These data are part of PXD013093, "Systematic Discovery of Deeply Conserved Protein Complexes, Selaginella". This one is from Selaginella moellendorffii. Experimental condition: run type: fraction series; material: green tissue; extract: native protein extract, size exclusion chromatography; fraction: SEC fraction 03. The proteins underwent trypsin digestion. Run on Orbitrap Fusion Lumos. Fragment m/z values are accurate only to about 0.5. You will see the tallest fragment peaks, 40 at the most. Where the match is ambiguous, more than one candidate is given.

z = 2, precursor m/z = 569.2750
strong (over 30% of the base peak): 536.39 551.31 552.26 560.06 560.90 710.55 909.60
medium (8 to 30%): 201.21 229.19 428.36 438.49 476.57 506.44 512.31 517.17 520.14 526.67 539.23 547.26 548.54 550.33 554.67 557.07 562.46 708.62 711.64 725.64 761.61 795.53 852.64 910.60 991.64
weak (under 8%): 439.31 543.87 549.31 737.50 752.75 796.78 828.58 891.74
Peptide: DLGGSSDPYVK
Chance of being right: 99%
Calculated mass: 1136.5350 Da
Mass error: +0.4 ppm
Intensity explained: 41%
From protein: C2 domain-containing protein (SELMODRAFT_123924, D8SSQ2)
Observed mass: 1136.535 Da
Residues whose order the peaks leave open: D1-L2, P8-V10
Interpreted peaks: 506.44 = y4, 708.62 = y6, 795.53 = y7, 852.64 = y8, 909.60 = y9, 229.19 = b2, 517.17 = b6, 991.64 = b10, 891.74 = y9-H2O, 201.21 = a2, 560.06 = precursor-H2O^2, 910.60 = y9 iso1